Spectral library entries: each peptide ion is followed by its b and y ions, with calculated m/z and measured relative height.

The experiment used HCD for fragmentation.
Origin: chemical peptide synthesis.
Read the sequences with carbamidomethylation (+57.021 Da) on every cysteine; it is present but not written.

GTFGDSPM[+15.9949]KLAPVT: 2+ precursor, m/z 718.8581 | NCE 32
120.0655: 6 <y1>
159.0764: 8 <b2>
219.1339: 12 <y2>
316.1867: 100 <y3>
363.1663: 5 <b4>
387.2238: 12 <y4>
388.2227: 1 <y7++>
436.7491: 2 <y8++>
469.2078: 4 <b9++>
478.1932: 6 <b5>
561.2684: 7 <b11++>
565.2253: 5 <b6>
609.7948: 9 <b12++>
628.4028: 4 <y6>
662.2780: 2 <b7>
809.3134: 3 <b8>
872.4910: 15 <y8>
937.4084: 10 <b9>
959.5230: 7 <y9>
1050.4924: 16 <b10>
1074.5499: 2 <y10>
1121.5295: 70 <b11>
1131.5714: 8 <y11>

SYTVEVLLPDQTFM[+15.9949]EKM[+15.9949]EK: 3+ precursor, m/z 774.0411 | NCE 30
147.1128: 12 <y1>
251.1026: 58 <b2>
276.1554: 6 <y2>
352.1503: 49 <b3>
423.1908: 10 <y3>
451.2187: 4 <b4>
551.2858: 6 <y4>
580.2613: 10 <b5>
602.2728: 9 <y9++>
659.7863: 7 <y10++>
679.3297: 6 <b6>
680.3284: 7 <y5>
708.3127: 100 <y11++>
764.8547: 34 <y12++>
821.3968: 19 <y13++>
827.3638: 6 <y6>
870.9310: 12 <y14++>
935.4523: 13 <y15++>
974.4322: 6 <y7>
984.9865: 4 <y16++>
1075.4799: 5 <y8>
1415.6182: 45 <y11>
1528.7021: 4 <y12>

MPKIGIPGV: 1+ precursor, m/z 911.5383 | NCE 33
229.1005: 7 <b2>
272.1605: 20 <y3>
357.1955: 22 <b3>
470.2795: 26 <b4>
527.3010: 41 <b5>
640.3851: 100 <b6>
683.4450: 2 <y7>
737.4379: 2 <b7>